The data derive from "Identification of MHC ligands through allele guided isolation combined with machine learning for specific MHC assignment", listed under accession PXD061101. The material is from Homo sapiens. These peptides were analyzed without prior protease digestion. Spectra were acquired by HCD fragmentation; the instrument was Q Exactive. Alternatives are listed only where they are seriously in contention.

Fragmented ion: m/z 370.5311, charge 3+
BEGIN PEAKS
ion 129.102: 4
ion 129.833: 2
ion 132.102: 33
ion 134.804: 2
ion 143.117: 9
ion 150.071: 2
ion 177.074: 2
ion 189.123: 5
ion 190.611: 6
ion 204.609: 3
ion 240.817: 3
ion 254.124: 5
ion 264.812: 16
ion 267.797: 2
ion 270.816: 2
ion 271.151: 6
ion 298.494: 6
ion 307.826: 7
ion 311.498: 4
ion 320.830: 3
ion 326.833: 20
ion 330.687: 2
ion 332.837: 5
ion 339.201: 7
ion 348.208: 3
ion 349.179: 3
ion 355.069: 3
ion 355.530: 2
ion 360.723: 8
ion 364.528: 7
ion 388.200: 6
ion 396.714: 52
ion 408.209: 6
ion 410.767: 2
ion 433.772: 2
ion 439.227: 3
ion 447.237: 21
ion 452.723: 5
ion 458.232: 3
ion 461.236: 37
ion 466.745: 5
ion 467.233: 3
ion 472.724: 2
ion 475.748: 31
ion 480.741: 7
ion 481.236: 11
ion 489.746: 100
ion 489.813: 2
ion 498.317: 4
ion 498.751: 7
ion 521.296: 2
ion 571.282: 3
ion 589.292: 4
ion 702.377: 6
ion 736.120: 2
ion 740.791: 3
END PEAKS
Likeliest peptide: NRHLRDEGL
Est. probability: 0.99
Modified residues: none | Molecular formula: C45H76N18O15 | Backbone bonds with an ion: 7 of 8 | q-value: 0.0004 | From protein: Vesicle-associated membrane protein-associated protein A (VAPA, Q9P0L0) | Location: 193-201 | Measured neutral mass: 1108.571 Da | Residues whose order the peaks leave open: N1-R2
Identified fragments:
132.102	y1+
189.123	y2+
204.609	b3++
254.124	b2-NH3+
271.151	b2+
330.687	b5-NH3++
339.201	b5++
364.528	parent-H2O+++
388.200	b6-NH3++
396.714	b6++
408.209	b3+
452.723	b7-NH3++
461.236	b7++
480.741	b8-H2O++
481.236	b8-NH3++
489.746	b8++
521.296	b4+
571.282	y5-H2O+
589.292	y5+
702.377	y6+